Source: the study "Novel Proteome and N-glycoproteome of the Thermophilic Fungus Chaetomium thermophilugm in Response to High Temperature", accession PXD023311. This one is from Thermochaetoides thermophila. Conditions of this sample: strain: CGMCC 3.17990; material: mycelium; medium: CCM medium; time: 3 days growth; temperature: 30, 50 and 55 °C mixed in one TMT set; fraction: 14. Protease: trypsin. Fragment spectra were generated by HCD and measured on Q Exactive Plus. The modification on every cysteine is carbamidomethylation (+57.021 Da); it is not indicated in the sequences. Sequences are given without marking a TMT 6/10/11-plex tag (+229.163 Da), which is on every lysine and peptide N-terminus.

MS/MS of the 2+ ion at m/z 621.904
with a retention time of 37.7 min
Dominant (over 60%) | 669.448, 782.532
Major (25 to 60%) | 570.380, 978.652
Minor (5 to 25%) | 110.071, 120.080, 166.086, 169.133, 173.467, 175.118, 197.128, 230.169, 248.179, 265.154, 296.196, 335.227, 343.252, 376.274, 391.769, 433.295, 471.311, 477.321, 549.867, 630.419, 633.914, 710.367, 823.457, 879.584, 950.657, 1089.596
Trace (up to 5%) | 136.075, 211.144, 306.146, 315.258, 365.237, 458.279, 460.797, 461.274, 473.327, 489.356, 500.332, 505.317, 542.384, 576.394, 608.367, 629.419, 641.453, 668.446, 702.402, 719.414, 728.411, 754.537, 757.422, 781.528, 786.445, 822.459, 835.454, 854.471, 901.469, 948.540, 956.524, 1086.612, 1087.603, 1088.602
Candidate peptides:
- LQVVLPVVF (very strong)
Molecular formula: C59[13C]4H104N11[15N]O13
Intensity explained: 63%
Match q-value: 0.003
Protein: Band 7 domain-containing protein (CTHT_0019930, G0S372)
Species: Chaetomium thermophilum
Residues the ladder does not order: none
Peak assignments:
- 782.53: b5
- 669.45: b4
- 570.38: b3
- 978.65: b7
- 230.17: cleaved tag
- 197.13: PV internal
- 169.13: PV-CO internal
- 120.08: imm(F)
- 265.15: y2
- 471.31: b2
- 166.09: y1
- 296.20: PVV internal
- 879.58: b6
- 343.25: b1
- 950.66: a7
- 641.45: a4
- 754.54: a5
- 542.38: a3
- 211.14: LP internal
- 461.27: y4
- 315.26: a1